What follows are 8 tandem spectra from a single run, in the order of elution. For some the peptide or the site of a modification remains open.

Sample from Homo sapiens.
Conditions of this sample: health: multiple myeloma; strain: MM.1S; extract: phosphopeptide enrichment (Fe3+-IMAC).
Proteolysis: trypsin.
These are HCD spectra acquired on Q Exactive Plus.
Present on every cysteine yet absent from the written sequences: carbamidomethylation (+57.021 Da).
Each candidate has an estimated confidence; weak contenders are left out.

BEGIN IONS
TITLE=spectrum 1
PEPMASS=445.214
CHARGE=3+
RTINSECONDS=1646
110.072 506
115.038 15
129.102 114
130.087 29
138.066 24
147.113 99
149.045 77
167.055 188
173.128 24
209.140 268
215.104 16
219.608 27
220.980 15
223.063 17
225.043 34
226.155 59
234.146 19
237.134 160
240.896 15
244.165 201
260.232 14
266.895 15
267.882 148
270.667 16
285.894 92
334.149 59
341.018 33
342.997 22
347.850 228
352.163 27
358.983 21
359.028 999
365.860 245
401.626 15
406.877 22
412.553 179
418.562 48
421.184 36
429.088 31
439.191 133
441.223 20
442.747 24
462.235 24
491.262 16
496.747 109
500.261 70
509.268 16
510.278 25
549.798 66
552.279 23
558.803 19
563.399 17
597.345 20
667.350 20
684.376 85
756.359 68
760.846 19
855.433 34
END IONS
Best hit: HVDSLSQRS(ph)PK
Conf.: secure
PTMs: phosphorylation on S9; Source protein: Septin-9 (SEPTIN9, Q9UHD8); Position in protein: 77-87; Species: Homo sapiens
Annotated peaks:
m/z 147.11: y1
m/z 244.17: y2
m/z 237.13: b2
m/z 352.16: b3
m/z 439.19: b4
m/z 552.28: b5
m/z 462.24: b8^2+
m/z 129.10: y1-H2O
m/z 130.09: y1-NH3
m/z 226.16: y2-H2O
m/z 597.35: y5-H3PO4
m/z 684.38: y6-H3PO4
m/z 442.75: y8-H3PO4^2+
m/z 500.26: y9-H3PO4^2+
m/z 549.80: y10-H3PO4^2+
m/z 334.15: b3-H2O
m/z 421.18: b4-H2O
m/z 496.75: b9-H3PO4^2+
m/z 209.14: a2
m/z 412.55: precursor-H3PO4^3+
m/z 215.10: int. VD
m/z 110.07: H immonium

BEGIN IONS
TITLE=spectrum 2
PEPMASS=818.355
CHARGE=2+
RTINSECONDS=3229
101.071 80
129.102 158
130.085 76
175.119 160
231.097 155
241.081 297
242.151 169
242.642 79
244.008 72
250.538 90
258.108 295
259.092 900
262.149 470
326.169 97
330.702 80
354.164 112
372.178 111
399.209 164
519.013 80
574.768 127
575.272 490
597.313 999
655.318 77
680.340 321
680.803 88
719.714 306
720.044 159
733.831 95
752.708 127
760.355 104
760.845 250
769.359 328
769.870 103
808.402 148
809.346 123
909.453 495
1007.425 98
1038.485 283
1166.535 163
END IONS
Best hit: EEIQETQT(ph)PTHSR
Conf.: secure
PTMs: phosphorylation on T8; Source protein: MKI67 FHA domain-interacting nucleolar phosphoprotein (NIFK, Q9BYG3); Position in protein: 272-284; Species: Homo sapiens
Annotated peaks:
m/z 175.12: y1
m/z 262.15: y2
m/z 399.21: y3
m/z 597.31: y5
m/z 1007.43: y8
m/z 259.09: b2
m/z 372.18: b3
m/z 680.34: y6-H3PO4
m/z 808.40: y7-H3PO4
m/z 909.45: y8-H3PO4
m/z 1166.54: y10-H3PO4
m/z 680.80: y11-NH3^2+
m/z 241.08: b2-H2O
m/z 354.16: b3-H2O
m/z 1038.49: b9-H3PO4
m/z 231.10: a2
m/z 769.36: precursor-H3PO4^2+
m/z 809.35: precursor-H2O^2+
m/z 242.15: int. IQ
m/z 258.11: int. QE
m/z 101.07: Q immonium

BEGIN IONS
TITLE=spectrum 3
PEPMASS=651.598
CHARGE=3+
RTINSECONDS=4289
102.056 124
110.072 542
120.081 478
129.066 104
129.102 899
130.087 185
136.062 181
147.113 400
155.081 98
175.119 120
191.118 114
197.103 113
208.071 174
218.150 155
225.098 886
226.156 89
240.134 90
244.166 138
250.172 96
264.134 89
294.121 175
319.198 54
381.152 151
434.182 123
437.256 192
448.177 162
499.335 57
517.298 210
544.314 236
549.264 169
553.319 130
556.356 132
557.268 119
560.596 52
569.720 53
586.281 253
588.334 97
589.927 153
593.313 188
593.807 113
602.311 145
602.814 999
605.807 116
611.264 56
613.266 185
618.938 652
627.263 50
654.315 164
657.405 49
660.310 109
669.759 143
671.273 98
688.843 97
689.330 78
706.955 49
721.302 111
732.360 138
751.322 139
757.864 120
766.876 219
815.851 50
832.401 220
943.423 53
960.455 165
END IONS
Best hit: SHS(ph)SPS(ph)LHQDEAPTTAK
Conf.: favoured
Close rivals: SHSS(ph)PS(ph)LHQDEAPTTAK [outside chance]
Positional isomers that this scan does not fully resolve.
Source protein: PH and SEC7 domain-containing protein 4 (PSD4, Q8NDX1); Position in protein: 1017-1033; Species: Homo sapiens
Annotated peaks, taking the likeliest candidate:
m/z 147.11: y1
m/z 218.15: y2
m/z 319.20: y3
m/z 517.30: y5
m/z 588.33: y6
m/z 832.40: y8
m/z 960.46: y9
m/z 549.26: y10^2+
m/z 605.81: y11^2+
m/z 225.10: b2
m/z 129.10: y1-H2O
m/z 130.09: y1-NH3
m/z 688.84: y13-H3PO4^2+
m/z 732.36: y14-H3PO4^2+
m/z 815.85: y15-H3PO4^2+
m/z 294.12: b3-H3PO4
m/z 381.15: b4-H3PO4
m/z 448.18: b8-H3PO4^2+
m/z 569.72: b10-H3PO4^2+
m/z 669.76: b12-H3PO4^2+
m/z 197.10: a2
m/z 618.94: precursor-H3PO4^3+
m/z 102.06: E immonium
m/z 110.07: H immonium

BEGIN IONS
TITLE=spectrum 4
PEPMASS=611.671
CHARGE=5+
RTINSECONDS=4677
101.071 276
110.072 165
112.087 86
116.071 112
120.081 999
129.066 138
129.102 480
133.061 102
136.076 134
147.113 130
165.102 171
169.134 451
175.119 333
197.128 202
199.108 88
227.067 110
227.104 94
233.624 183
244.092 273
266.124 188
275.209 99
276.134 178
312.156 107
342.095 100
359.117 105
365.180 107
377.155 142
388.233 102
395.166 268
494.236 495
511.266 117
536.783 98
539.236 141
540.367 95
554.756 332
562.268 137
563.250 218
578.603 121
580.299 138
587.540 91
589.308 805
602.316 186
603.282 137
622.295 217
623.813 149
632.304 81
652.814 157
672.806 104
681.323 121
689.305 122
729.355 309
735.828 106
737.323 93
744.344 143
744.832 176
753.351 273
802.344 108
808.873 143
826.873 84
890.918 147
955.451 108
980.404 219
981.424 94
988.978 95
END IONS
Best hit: HQEVQDQDPVFQGSDSSGYQS(ph)DHKKK
Conf.: probable
Close rivals: HQEVQDQDPVFQGSDSS(ph)GYQSDHKKK [outside chance]
Positional isomers that this scan does not fully resolve.
PTMs: phosphorylation on S21; Source protein: DNA-directed RNA polymerase I subunit RPA43 (POLR1F, Q3B726); Position in protein: 284-309; Species: Homo sapiens
Annotated peaks, taking the likeliest candidate:
m/z 147.11: y1
m/z 275.21: y2
m/z 540.37: y4
m/z 672.81: y11^2+
m/z 802.34: y14^2+
m/z 266.12: b2
m/z 395.17: b3
m/z 494.24: b4
m/z 622.30: b5
m/z 737.32: b6
m/z 980.40: b8
m/z 539.24: b9^2+
m/z 129.10: y1-H2O
m/z 536.78: y9-H3PO4^2+
m/z 580.30: y10-H3PO4^2+
m/z 623.81: y11-H3PO4^2+
m/z 681.32: y12-H3PO4^2+
m/z 753.35: y14-H3PO4^2+
m/z 890.92: y16-H3PO4^2+
m/z 988.98: y18-H3PO4^2+
m/z 377.16: b3-H2O
m/z 312.16: int. DPV
m/z 101.07: Q immonium
m/z 110.07: H immonium
m/z 120.08: F immonium
m/z 136.08: Y immonium

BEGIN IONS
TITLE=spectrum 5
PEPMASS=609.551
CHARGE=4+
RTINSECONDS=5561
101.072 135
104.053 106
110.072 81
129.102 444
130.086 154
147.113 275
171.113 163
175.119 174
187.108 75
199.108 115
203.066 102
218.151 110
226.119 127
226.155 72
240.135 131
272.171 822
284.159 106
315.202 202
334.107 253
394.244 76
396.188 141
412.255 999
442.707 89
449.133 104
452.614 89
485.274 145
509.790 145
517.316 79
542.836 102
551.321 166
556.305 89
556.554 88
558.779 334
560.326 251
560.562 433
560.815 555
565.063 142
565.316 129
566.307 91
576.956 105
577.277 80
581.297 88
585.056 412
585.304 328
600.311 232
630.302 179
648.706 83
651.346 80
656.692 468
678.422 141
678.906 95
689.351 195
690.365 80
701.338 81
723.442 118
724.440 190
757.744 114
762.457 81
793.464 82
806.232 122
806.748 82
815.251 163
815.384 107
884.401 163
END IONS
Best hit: RVGMADANS(ph)PPKPLSKPRT(ph)PR
Conf.: favoured
Close rivals: RVGMADANS(ph)PPKPLS(ph)KPRTPR [outside chance]
Positional isomers that this scan does not fully resolve.
Source protein: DNA (cytosine-5)-methyltransferase 1 (DNMT1, P26358); Position in protein: 119-139; Species: Homo sapiens
Annotated peaks, taking the likeliest candidate:
m/z 175.12: y1
m/z 272.17: y2
m/z 566.31: y9^2+
m/z 485.27: y12^3+
m/z 630.30: b6
m/z 701.34: b7
m/z 815.38: b8
m/z 517.32: y9-H3PO4^2+
m/z 678.42: y12-H3PO4^2+
m/z 884.40: b9-H3PO4
m/z 442.71: b9-H3PO4^2+
m/z 585.06: precursor-H3PO4^4+
m/z 104.05: M immonium
m/z 585.30: precursor-H3PO4^4+ 13C

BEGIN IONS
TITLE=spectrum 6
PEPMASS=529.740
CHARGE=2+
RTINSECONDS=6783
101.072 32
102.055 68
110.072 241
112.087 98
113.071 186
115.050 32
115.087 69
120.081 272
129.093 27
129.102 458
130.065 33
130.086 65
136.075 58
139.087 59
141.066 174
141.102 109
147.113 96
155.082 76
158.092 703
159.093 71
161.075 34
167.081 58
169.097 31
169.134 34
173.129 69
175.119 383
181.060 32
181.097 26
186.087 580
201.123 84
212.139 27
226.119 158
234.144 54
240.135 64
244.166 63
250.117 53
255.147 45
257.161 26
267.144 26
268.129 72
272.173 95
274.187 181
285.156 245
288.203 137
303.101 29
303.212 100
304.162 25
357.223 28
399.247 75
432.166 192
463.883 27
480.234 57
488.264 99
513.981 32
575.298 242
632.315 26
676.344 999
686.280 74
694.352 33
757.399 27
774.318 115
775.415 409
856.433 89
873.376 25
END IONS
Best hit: NAVTSMS(ph)IR
Conf.: probable
Close rivals: NAVTS(ph)MSIR [outside chance]
Positional isomers that this scan does not fully resolve.
PTMs: phosphorylation on S7; Source protein: Hyccin (HYCC1, Q9BYI3); Position in protein: 315-323; Species: Homo sapiens
Annotated peaks, taking the likeliest candidate:
m/z 175.12: y1
m/z 288.20: y2
m/z 774.32: y6
m/z 186.09: b2
m/z 285.16: b3
m/z 357.22: y3-H3PO4
m/z 488.26: y4-H3PO4
m/z 575.30: y5-H3PO4
m/z 676.34: y6-H3PO4
m/z 775.42: y7-H3PO4
m/z 267.14: b3-H2O
m/z 268.13: b3-NH3
m/z 158.09: a2
m/z 257.16: a3
m/z 173.13: int. VT-CO
m/z 201.12: int. VT
m/z 112.09: R-NH3 immonium

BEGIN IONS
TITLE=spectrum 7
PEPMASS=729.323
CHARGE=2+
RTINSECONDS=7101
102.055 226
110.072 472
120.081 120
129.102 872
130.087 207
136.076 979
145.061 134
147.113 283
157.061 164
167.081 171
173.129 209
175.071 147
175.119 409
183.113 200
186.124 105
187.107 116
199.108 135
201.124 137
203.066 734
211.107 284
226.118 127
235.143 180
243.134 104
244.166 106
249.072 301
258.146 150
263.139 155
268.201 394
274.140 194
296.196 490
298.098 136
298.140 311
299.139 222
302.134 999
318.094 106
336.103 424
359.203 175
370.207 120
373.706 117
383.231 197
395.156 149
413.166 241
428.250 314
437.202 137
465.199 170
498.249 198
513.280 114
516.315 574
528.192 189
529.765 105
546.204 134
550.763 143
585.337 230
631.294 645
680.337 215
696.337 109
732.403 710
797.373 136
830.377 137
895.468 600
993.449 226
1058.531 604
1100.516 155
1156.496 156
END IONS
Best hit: SDVYYFS(ph)PSGKK
Conf.: secure
PTMs: phosphorylation on S7; Source protein: Methyl-CpG-binding domain protein 2 (MBD2, Q9UBB5); Position in protein: 175-186; Species: Homo sapiens
Annotated peaks:
m/z 147.11: y1
m/z 516.32: y5
m/z 830.38: y7
m/z 993.45: y8
m/z 1156.50: y9
m/z 203.07: b2
m/z 302.13: b3
m/z 465.20: b4
m/z 129.10: y1-H2O
m/z 130.09: y1-NH3
m/z 585.34: y6-H3PO4
m/z 732.40: y7-H3PO4
m/z 895.47: y8-H3PO4
m/z 1058.53: y9-H3PO4
m/z 529.77: y9-H3PO4^2+
m/z 175.07: a2
m/z 274.14: a3
m/z 437.20: a4
m/z 680.34: precursor-H3PO4^2+
m/z 145.06: int. SG
m/z 186.12: int. GK
m/z 235.14: int. VY-CO
m/z 263.14: int. VY
m/z 370.21: int. PSGK
m/z 120.08: F immonium
m/z 136.08: Y immonium

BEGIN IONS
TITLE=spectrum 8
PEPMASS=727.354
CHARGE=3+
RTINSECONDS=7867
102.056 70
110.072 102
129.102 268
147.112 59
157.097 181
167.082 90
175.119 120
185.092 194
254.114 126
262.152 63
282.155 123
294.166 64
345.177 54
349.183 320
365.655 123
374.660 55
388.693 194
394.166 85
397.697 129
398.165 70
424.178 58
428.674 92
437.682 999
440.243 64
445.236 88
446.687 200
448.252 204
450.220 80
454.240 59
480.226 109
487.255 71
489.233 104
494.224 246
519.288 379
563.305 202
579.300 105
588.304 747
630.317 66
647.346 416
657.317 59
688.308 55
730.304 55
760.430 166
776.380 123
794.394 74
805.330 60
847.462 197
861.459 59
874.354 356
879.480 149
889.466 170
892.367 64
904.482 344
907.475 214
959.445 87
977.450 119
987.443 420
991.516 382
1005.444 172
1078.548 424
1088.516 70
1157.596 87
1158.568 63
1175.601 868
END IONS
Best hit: HRSS(ph)ISGSLPSSGSLQAVSSR
Conf.: uncertain
Close rivals: HRS(ph)SISGSLPSSGSLQAVSSR [uncertain]
Positional isomers that this scan does not fully resolve.
Source protein: Rab11 family-interacting protein 5 (RAB11FIP5, Q9BXF6); Position in protein: 354-374; Species: Homo sapiens
Annotated peaks, taking the likeliest candidate:
m/z 175.12: y1
m/z 262.15: y2
m/z 349.18: y3
m/z 448.25: y4
m/z 519.29: y5
m/z 647.35: y6
m/z 760.43: y7
m/z 847.46: y8
m/z 904.48: y9
m/z 991.52: y10
m/z 1078.55: y11
m/z 1175.60: y12
m/z 588.30: y12^2+
m/z 294.17: b2
m/z 374.66: b6^2+
m/z 805.33: b7
m/z 892.37: b8
m/z 446.69: b8^2+
m/z 1005.44: b9
m/z 630.32: y6-NH3
m/z 487.26: y10-H2O^2+
m/z 1157.60: y12-H2O
m/z 1158.57: y12-NH3
m/z 579.30: y12-H2O^2+
m/z 450.22: b4-H3PO4
m/z 563.31: b5-H3PO4
m/z 282.16: b5-H3PO4^2+
m/z 730.30: b6-H2O
m/z 365.66: b6-H2O^2+
m/z 394.17: b7-H2O^2+
m/z 794.39: b8-H3PO4
m/z 874.35: b8-H2O
m/z 397.70: b8-H3PO4^2+
m/z 437.68: b8-H2O^2+
m/z 907.48: b9-H3PO4
m/z 987.44: b9-H2O
m/z 454.24: b9-H3PO4^2+
m/z 494.22: b9-H2O^2+
m/z 977.45: a9
m/z 157.10: int. PS-CO
m/z 167.08: int. PS-H2O
m/z 185.09: int. PS
m/z 345.18: int. ISGS
m/z 110.07: H immonium